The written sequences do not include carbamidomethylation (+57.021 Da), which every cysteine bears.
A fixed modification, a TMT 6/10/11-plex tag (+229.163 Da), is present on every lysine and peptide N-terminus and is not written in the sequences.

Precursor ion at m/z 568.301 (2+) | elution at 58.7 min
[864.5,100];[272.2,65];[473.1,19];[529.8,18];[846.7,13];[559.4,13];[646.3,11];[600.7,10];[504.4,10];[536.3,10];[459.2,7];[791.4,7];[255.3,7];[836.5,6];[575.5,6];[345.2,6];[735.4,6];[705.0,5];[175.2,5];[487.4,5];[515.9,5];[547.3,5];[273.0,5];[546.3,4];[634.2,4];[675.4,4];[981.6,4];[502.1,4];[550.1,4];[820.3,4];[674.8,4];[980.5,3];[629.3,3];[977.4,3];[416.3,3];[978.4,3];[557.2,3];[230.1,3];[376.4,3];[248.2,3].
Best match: DAAFTEPR [99%]
PTMs: only the fixed ones
Monoisotopic mass: 1134.5872 Da
Order taken from the database: F4-T5
Fragment assignments:
  175.2 y(1)
  272.2 y(2)
  791.4 y(7)
  345.2 b(1)
  416.3 b(2)
  487.4 b(3)
  735.4 b(5)
  864.5 b(6)
  836.5 a(6)
  559.4 p-18^2

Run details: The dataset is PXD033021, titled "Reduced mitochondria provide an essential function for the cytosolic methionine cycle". The biological material was derived from Paratrimastix pyriformis. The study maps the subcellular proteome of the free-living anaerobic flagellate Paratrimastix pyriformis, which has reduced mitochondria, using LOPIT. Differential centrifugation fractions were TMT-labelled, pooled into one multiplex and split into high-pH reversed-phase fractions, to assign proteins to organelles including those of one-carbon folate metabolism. The sample: material: cells; tmt channels: differential centrifugation subcellular fractions (LOPIT). Protease used: trypsin. Fragmentation by CID; spectra measured on Orbitrap Fusion. The fragment scans are low resolution (about ±0.5 m/z).